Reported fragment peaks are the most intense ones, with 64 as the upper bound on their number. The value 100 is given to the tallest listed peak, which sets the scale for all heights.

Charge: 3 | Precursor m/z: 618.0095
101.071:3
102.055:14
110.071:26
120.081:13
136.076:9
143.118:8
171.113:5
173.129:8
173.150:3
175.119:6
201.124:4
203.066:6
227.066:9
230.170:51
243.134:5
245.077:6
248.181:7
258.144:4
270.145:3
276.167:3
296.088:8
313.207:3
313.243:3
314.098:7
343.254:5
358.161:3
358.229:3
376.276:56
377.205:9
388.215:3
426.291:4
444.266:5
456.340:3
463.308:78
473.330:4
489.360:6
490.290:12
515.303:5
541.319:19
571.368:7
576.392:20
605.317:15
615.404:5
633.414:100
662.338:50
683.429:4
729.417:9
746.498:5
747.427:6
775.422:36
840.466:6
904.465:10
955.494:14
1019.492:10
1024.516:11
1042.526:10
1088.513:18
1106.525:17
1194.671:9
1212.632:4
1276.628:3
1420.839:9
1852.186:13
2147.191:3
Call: (tmt)-M(ox)LN(deam)GLEDSIGLSK(tmt) [very high, 99%]
PTMs: a TMT 6/10/11-plex tag on the N-terminus, oxidation on M1, deamidation on N3 and a TMT 6/10/11-plex tag on K13 | Elemental formula: C74[13C]8H140N16[15N]2O27S | Theoretical neutral mass: 1851.0065 Da | Explained intensity: 77% | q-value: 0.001 | Neutral mass: 1851.007 Da
Fragment matches: 102.06 (E immonium), 143.12 (internal GL-CO), 171.11 (internal GL), 173.13 (internal SI-CO), 201.12 (internal SI), 203.07 (internal DS), 227.07 (internal ED-H2O), 230.17 (tag ion), 243.13 (internal LE), 245.08 (internal ED), 258.14 (internal SIG), 358.16 (internal LED), 376.28 (y1), 377.21 (b1), 426.29 (b2-CH4SO), 463.31 (y2), 490.29 (b2), 541.32 (b3-CH4SO), 576.39 (y3), 605.32 (b3), 615.40 (y4-H2O), 633.41 (y4), 662.34 (b4), 746.50 (y5), 747.43 (a5), 775.42 (b5), 840.47 (b6-CH4SO), 904.47 (b6), 955.49 (b7-CH4SO), 1019.49 (b7), 1042.53 (b8-CH4SO), 1088.51 (b8-H2O), 1106.53 (b8), 1212.63 (b10-CH4SO), 1276.63 (b10)

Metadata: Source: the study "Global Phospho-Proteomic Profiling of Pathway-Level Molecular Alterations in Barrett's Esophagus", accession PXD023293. Sample organism: Homo sapiens. Recorded for this sample: material: esophageal biopsy; multiplexed: Barrett's esophagus, paired adjacent normal and non-Barrett's control biopsies. The proteins had been digested by trypsin. Tandem mass spectra were obtained on Q Exactive HF-X. Peaks come from MaxQuant's processed lists, in which most multiply charged fragments are given as 1+.